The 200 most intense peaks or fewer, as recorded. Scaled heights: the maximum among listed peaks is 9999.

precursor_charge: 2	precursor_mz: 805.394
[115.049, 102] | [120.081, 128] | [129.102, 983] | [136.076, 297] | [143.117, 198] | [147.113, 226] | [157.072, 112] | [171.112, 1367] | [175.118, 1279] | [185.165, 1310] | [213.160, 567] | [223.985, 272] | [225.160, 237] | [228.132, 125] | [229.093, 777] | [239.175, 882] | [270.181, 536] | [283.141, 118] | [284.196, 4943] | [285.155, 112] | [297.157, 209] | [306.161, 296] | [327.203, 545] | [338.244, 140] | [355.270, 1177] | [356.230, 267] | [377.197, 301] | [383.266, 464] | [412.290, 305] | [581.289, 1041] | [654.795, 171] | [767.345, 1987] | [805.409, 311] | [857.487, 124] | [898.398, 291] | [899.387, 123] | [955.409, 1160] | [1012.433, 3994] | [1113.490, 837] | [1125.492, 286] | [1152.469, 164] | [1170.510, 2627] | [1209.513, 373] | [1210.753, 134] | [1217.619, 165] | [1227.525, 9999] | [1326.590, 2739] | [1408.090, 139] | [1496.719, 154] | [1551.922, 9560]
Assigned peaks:
- internal GG, 115.049
- Imm-F, 120.081
- a_2, 143.117
- b_2, 171.112
- y_1, 175.118
- internal IV-CO, 185.165
- internal IV, 213.160
- internal GIV, 270.181
- b_3, 284.196
- y_2, 306.161
- internal GIVG, 327.203
- a_4, 355.270
- y_3, 377.197
- b_4, 383.266
- y_5, 581.289
- y_14-H2O 2+, 654.795
- y_7, 767.345
- y_8, 898.398
- y_9, 955.409
- y_10, 1012.433
- y_11, 1113.490
- y_12, 1170.510
- y_13-H2O, 1209.513
- y_13, 1227.525
- y_14, 1326.590
- y_16, 1496.719
Best hit: IGIVGGTGGMGEGFAMR - 0.99
Molecular formula: C68H112N20O21S2 | Calculated mass: 1608.7752 Da | Intensity explained: 71% | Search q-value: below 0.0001 | Protein: Putative NADPH-dependent F420 reductase (NVIE_027500, A0A060HVF9) | Position in protein: 22-38

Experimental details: The sample material stems from Nitrososphaera viennensis EN76. Sample conditions: strain: EN76; material: cells; treatment: copper limitation (TETA chelator); time: 13 days; extract: TRIzol protein extract. Peptides were produced with trypsin as the protease. The mass spectrometer was Q Exactive Plus. Multiply charged fragments may be listed at their singly charged m/z, since the data were charge-deconvoluted.